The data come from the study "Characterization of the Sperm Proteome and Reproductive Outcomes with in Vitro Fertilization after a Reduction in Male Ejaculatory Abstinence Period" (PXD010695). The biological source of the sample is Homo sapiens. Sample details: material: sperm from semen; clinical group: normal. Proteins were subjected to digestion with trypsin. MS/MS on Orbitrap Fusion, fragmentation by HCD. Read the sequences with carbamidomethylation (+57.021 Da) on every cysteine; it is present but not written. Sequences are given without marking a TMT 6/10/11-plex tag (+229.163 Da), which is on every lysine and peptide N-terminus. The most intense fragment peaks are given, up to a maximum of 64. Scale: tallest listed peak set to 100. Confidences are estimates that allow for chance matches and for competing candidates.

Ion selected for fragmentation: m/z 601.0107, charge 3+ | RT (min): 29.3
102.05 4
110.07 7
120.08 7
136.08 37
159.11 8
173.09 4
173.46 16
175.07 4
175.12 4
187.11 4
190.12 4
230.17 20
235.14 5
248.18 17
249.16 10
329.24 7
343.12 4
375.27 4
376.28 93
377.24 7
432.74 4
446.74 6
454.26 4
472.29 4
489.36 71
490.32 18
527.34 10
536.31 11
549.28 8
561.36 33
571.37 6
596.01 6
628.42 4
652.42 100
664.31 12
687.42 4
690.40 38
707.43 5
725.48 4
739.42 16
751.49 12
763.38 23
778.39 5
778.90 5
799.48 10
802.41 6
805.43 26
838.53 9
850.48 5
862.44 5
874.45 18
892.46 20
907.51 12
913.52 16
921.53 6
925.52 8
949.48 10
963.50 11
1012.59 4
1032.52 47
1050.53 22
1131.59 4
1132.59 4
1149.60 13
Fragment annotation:
376.28 y1 +K
489.36 y2 +I
652.42 y3 +Y
751.49 y4 +V
838.53 y5 +S
377.24 b1 +F
490.32 b2 +L
561.36 b3 +A
690.40 b4 +E
805.43 b5 +N[Deamidated]
892.46 b6 +S
963.50 b7 +A
1050.53 b8 +S
1149.60 b9 +V
874.45 b6-H2O
1032.52 b8-H2O
1131.59 b9-H2O
159.11 internal SV-CO
187.11 internal SV
102.05 imm. E
120.08 imm. F
136.08 imm. Y
230.17 intact tag
1132.59 b9-H2O M+1
Plausible peptides:
* FLAEN[Deamidated]SASVYIK | high
Modified residues: deamidation on N5
Theoretical neutral mass: 1800.0075 Da
Mass error: +1.5 ppm
Intensity explained: 67%
Bond coverage: 11 of 11
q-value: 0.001
Protein match: Cullin-3 (CUL3, Q13618)
Location: 224-235
Precursor neutral mass: 1800.010 Da
Order not fixed by the main ion series: none